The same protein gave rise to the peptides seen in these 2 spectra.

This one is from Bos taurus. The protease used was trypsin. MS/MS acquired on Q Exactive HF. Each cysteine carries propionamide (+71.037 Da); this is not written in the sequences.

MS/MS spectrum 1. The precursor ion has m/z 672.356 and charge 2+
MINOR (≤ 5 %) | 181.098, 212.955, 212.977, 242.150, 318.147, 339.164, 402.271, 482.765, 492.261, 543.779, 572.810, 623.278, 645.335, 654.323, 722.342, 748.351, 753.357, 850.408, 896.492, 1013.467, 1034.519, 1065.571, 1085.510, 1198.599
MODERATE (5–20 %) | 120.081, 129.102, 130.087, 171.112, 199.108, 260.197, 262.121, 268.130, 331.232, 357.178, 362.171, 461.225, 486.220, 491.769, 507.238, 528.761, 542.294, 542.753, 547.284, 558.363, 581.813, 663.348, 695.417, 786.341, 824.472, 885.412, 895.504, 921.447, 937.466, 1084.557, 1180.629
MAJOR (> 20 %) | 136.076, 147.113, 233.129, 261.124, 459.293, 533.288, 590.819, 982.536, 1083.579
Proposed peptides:
1) YPTSAEHVGAALK | very likely
Fragment annotation: y12++ at 590.82, imm(Y) at 136.08, y11 at 1083.58, a2 at 233.13, y1 at 147.11, y10 at 982.54, b2 at 261.12, y5 at 459.29, y11-H2O++ at 533.29, y1-H2O at 129.10, y11++ at 542.29, y7 at 695.42, parent-H2O++ at 663.35, y9 at 895.50, y2 at 260.20, y6 at 558.36, b11++ at 542.75, b3 at 362.17, y10++ at 491.77, internal PT at 199.11, y1-NH3 at 130.09, b10++ at 507.24, y12-H2O++ at 581.81, y3 at 331.23, internal PT-CO at 171.11, b8 at 885.41, y12 at 1180.63, internal PTSA at 357.18, internal PTSAE at 486.22, b7 at 786.34, y10-H2O++ at 482.77, internal PTSAEH at 623.28, y4 at 402.27, y11-H2O at 1065.57, b10 at 1013.47, internal PT-H2O at 181.10

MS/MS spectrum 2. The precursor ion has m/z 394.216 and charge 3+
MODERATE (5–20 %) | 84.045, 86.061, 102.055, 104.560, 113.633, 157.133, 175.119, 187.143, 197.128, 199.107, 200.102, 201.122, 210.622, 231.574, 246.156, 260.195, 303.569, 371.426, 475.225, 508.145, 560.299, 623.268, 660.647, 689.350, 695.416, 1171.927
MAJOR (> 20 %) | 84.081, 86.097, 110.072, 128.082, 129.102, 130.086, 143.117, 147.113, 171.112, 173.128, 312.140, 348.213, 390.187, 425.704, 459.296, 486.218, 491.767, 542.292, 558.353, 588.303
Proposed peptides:
1) PTSAEHVGAALK | near certain
Fragment annotation: y1-H2O at 129.10, imm(L/I) at 86.10, y1 at 147.11, imm(K-NH3) at 84.08, imm(H) at 110.07, a2 at 171.11, y5 at 459.30, y1-NH3 at 130.09, b6++ at 312.14, y10++ at 491.77, y11++ at 542.29, y6 at 558.35, b5 at 486.22, b8++ at 390.19, y7++ at 348.21, b9++ at 425.70, y7 at 695.42, b6 at 623.27, imm(E) at 102.06, internal GAA at 200.10, imm(E-H2O) at 84.05, y2 at 260.20, b2 at 199.11

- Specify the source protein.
  Mitochondrial peptide methionine sulfoxide reductase (MSRA, P54149).

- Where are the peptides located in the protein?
  YPTSAEHVGAALK (160-172), PTSAEHVGAALK (161-172).

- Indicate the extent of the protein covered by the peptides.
  6% (13 of 233 residues).